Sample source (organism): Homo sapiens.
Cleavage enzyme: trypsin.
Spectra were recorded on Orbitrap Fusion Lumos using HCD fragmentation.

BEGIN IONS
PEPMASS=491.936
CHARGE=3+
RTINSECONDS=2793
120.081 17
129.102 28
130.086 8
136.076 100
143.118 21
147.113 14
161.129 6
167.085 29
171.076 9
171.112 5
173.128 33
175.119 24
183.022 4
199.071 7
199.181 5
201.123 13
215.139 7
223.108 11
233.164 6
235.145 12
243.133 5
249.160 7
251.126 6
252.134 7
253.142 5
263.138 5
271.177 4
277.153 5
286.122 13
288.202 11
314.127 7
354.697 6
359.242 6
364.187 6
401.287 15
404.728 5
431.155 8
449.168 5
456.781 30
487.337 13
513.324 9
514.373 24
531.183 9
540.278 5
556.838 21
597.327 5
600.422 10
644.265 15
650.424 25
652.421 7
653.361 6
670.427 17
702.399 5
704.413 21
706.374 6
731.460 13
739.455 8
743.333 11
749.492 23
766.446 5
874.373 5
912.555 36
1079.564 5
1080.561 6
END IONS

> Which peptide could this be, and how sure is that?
{"HDDYLVMLKAIR": 0.99}

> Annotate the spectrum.
* 136.076 = immonium Y
* 175.119 = y1
* 644.265 = b5
* 487.337 = y4
* 731.460 = y6
* 288.202 = y2
* 743.333 = b6
* 600.422 = y5
* 531.183 = b4
* 359.242 = y3
* 874.373 = b7
* 271.177 = y2-NH3